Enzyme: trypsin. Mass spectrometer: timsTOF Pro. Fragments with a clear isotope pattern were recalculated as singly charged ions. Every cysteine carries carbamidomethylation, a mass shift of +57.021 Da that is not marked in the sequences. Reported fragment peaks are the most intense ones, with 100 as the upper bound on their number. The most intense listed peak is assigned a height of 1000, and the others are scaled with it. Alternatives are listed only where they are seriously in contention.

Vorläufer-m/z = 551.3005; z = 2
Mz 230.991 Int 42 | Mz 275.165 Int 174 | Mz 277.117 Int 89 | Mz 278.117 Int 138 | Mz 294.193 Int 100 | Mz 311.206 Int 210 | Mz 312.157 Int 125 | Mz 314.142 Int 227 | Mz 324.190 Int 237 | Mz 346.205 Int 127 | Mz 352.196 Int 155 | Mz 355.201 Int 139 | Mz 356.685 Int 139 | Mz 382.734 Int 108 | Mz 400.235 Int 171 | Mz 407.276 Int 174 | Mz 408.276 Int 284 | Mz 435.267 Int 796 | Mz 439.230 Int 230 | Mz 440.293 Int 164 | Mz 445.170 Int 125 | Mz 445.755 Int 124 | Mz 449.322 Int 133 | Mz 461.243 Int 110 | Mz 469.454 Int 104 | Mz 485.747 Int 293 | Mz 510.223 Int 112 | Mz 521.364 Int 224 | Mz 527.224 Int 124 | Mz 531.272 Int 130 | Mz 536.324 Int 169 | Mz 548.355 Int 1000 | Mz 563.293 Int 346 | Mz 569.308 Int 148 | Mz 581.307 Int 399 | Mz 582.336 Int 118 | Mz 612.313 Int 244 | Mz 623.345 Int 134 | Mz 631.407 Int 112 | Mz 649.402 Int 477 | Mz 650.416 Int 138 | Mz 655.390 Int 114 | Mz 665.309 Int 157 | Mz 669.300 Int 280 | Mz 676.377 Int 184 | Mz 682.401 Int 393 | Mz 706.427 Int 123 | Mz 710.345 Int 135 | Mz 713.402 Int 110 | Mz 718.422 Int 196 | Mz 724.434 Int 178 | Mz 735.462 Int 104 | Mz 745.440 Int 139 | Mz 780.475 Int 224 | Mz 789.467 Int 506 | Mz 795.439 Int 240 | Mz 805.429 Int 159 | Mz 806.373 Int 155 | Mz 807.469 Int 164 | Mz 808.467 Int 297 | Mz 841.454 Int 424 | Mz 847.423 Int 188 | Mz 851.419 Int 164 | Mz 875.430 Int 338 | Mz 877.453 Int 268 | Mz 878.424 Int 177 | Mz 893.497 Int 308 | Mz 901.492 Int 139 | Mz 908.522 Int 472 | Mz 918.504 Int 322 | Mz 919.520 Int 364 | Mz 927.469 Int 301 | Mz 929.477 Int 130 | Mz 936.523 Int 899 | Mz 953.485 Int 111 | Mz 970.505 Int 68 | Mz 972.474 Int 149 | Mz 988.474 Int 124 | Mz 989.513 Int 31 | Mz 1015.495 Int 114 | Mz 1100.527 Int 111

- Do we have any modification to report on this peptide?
  Nope.

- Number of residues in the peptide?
  It contains 10 residues.

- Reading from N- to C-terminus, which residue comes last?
  F, phenylalanine.

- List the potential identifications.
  {"ILAHLTGTEF": "99%"}

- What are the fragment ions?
  y8 at 875.430; b4 at 435.267; b5 at 548.355; b6 at 649.402; b7 at 706.427; b8 at 807.469; b9 at 936.523; y2-18 at 277.117; y9-18 at 970.505; y9-18(2+) at 485.747; b8-18 at 789.467; b9-18 at 918.504; a4 at 407.276; a9 at 908.522; HLT internal at 352.196

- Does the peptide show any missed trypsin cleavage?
  No, none.